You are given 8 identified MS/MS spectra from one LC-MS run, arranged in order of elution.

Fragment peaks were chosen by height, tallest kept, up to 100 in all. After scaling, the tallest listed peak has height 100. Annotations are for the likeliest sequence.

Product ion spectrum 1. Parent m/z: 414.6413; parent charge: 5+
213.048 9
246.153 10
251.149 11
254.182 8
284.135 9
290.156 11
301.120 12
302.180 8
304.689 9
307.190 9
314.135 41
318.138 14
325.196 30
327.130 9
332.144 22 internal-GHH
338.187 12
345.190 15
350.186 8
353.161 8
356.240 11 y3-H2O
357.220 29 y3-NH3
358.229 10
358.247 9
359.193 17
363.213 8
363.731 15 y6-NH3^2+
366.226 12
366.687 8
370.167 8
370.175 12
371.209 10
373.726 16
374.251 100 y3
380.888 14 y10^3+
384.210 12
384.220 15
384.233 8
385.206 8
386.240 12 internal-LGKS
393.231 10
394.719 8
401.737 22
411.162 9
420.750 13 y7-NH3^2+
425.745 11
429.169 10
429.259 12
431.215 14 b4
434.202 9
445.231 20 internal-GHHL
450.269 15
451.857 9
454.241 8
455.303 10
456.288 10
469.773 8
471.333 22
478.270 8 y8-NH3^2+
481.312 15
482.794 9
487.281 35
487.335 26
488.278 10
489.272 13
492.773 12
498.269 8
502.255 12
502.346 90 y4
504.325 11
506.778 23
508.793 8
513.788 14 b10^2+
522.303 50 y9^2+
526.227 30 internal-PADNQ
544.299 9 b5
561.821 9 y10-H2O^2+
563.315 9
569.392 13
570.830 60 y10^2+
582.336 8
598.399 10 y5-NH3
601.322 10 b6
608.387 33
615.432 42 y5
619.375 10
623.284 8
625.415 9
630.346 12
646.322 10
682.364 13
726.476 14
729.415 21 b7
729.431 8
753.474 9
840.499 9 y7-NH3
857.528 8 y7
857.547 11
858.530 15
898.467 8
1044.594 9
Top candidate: VGHHLGKSIPADNQIKARK
Conf.: 99%
PTMs: none
Precursor error: +2.3 ppm
Protein's organism: Mus musculus
Residues the ladder does not order: V1-H4, S8-I9, A11-D12, N13-Q14, A17-K19

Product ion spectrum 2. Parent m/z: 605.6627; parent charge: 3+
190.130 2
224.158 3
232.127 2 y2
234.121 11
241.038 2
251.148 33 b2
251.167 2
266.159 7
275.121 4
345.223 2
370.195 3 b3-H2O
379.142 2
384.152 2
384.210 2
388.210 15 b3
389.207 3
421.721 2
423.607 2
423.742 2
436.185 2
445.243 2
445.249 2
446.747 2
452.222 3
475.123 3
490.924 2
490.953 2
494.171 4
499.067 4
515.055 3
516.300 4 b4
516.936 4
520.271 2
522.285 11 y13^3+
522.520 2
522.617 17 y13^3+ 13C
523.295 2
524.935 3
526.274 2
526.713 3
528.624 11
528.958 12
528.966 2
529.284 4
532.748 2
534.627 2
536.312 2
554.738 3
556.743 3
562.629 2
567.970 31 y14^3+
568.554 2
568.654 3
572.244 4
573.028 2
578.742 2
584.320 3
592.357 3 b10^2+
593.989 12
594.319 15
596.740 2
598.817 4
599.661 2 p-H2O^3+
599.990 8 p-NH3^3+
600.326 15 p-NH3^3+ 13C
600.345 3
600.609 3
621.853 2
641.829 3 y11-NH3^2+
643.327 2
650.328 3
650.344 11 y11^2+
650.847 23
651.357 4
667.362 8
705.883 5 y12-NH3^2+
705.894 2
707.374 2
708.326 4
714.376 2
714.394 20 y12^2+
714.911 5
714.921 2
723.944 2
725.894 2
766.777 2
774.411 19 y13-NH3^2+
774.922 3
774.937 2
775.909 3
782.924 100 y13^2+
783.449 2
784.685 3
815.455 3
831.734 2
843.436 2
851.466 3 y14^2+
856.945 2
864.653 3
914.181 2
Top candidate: LHHKPVMALRREDVN
Conf.: 90%
PTMs: none
Precursor error: -3.9 ppm
Protein's organism: Mus musculus
Residues the ladder does not order: P5-R10, R11-D13, V14-N15

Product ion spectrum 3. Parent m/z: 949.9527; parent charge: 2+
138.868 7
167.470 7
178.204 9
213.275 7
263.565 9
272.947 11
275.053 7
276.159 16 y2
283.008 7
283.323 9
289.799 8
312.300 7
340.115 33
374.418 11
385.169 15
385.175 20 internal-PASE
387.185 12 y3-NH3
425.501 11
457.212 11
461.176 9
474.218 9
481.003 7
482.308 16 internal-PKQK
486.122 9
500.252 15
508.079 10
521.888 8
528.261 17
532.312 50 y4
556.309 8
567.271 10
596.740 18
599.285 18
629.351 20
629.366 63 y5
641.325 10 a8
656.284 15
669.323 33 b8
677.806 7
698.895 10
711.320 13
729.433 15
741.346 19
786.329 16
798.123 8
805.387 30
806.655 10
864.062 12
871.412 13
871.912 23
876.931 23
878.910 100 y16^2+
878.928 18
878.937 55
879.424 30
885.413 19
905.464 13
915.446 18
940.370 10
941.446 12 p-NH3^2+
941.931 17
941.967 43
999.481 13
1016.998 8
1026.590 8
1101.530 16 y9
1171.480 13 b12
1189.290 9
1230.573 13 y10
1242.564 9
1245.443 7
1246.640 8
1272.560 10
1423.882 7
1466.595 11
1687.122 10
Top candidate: AAPASEAAEEEDVPKQKE
Conf.: 90%
PTMs: none
Precursor error: +0.2 ppm
Protein's organism: Mus musculus
Residues the ladder does not order: P3-A8, E10-D12, K15-Q16, K17-E18

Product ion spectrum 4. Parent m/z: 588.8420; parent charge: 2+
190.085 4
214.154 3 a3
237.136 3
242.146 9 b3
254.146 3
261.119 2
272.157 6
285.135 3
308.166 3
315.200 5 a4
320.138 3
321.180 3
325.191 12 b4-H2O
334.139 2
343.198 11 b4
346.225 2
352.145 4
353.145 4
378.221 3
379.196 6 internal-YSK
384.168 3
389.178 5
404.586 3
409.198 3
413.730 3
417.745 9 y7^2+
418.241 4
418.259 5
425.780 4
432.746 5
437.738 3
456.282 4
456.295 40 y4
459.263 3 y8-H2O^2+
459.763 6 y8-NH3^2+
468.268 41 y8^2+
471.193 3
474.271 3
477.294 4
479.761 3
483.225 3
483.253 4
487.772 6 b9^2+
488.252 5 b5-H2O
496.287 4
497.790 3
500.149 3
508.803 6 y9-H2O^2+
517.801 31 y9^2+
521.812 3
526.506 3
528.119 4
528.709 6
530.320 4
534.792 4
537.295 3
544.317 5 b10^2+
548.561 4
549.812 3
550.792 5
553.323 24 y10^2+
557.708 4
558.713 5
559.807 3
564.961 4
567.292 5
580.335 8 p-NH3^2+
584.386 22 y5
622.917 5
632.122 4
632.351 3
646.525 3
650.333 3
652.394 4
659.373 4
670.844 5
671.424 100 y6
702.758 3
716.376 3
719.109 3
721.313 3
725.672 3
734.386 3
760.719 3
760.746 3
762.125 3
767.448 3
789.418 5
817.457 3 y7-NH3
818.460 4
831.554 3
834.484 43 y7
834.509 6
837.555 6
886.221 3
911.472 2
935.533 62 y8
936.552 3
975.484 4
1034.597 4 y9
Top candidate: AAVTYSKPRLA
Conf.: 99%
PTMs: none
Precursor error: +2.7 ppm
Protein's organism: Mus musculus
Residues the ladder does not order: P8-R9

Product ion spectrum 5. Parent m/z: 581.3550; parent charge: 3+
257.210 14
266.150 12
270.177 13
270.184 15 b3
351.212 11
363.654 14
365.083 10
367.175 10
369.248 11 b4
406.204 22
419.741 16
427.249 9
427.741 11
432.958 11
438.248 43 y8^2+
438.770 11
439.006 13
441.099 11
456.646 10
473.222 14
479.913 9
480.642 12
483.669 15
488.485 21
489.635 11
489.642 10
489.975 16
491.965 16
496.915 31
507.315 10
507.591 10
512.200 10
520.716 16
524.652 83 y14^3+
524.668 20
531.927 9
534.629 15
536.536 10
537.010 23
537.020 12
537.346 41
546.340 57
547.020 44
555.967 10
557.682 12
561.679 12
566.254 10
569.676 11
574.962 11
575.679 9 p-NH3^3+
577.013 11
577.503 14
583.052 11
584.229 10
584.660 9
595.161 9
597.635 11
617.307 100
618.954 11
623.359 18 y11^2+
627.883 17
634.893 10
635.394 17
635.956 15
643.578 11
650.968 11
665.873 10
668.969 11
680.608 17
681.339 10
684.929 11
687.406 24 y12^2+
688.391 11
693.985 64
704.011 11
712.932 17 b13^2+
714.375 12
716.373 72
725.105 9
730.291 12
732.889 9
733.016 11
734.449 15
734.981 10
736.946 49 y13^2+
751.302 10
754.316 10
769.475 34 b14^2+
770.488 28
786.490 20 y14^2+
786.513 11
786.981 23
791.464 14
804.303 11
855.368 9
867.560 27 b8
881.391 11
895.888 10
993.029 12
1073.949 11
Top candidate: AVVVKKIETRDGKLVS
Conf.: 90%
PTMs: none
Precursor error: -1.7 ppm
Protein's organism: Mus musculus
Residues the ladder does not order: A1-V2, K6-E8, T9-K13, V15-S16

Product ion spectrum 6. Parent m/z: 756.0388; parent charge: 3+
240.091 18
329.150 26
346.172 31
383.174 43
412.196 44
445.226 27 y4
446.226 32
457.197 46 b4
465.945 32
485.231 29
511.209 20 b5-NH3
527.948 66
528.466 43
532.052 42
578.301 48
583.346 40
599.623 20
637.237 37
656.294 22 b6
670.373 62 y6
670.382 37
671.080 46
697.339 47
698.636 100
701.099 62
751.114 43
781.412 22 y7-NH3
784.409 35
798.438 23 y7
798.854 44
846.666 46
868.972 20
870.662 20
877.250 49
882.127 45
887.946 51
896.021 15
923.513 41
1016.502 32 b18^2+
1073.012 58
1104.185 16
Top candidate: AQEQAQEQAQEQVQPKPLES
Conf.: 90%
PTMs: none
Precursor error: +3.2 ppm
Protein's organism: Mus musculus
Residues the ladder does not order: A1-Q4, A5-Q6, E7-V13, P15-K16, P17-L18, E19-S20

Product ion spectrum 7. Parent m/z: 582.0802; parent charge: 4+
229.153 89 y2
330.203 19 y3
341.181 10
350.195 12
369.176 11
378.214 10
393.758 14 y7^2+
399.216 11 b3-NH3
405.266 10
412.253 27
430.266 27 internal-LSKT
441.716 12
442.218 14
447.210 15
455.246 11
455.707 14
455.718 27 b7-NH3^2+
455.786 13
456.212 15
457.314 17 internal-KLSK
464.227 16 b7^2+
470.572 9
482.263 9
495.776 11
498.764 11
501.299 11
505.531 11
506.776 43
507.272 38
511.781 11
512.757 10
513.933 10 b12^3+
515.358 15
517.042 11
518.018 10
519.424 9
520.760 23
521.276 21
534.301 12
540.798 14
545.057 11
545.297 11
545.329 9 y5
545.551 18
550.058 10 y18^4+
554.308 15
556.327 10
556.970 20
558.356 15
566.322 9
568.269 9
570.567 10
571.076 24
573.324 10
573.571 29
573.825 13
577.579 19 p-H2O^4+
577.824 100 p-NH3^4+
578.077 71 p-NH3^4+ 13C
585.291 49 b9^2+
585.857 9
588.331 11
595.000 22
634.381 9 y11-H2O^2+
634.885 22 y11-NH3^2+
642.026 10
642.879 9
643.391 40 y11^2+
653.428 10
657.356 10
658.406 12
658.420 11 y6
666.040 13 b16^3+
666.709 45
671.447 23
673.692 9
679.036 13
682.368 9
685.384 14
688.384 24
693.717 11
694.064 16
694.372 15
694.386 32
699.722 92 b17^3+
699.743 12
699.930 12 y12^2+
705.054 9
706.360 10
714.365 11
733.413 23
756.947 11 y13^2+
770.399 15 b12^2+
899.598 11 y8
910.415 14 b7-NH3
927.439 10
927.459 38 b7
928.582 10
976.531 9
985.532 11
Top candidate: KMRYFSNIEEKIKLSKTPL
Conf.: 99%
PTMs: none
Precursor error: -0.4 ppm
Protein's organism: Mus musculus
Residues the ladder does not order: M2-S6, E10-K11, S15-K16, P18-L19

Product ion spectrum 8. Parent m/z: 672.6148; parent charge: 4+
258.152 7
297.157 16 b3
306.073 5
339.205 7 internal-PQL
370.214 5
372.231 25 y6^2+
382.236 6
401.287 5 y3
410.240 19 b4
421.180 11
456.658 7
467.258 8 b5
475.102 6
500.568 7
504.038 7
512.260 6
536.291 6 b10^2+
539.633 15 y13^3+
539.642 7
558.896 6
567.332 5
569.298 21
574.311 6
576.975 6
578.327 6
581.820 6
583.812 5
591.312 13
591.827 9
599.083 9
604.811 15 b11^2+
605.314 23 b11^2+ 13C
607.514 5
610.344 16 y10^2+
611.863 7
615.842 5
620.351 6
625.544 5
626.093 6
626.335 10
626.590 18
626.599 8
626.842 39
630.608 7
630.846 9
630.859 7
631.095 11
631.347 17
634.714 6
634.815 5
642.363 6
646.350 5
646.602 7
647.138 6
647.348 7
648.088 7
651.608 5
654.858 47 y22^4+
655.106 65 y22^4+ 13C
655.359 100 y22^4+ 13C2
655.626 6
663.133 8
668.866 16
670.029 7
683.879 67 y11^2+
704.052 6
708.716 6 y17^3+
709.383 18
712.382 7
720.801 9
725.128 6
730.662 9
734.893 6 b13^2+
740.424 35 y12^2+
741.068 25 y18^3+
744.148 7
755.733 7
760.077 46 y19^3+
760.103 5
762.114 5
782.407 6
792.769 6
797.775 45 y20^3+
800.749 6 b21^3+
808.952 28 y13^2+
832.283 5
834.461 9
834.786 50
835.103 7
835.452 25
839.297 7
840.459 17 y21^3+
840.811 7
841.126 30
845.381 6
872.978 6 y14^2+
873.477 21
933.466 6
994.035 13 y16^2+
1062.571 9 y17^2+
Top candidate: APQLGPHELQHIFSFLEARDLLR
Conf.: 99%
PTMs: none
Precursor error: -1.6 ppm
Protein's organism: Mus musculus
Residues the ladder does not order: E8-L9, S14-E17, A18-D20, L22-R23

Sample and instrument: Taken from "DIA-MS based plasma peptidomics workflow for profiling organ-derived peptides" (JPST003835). Source organism: Mus musculus. These are peptides measured without any protease digest. For these measurements the instrument was timsTOF HT.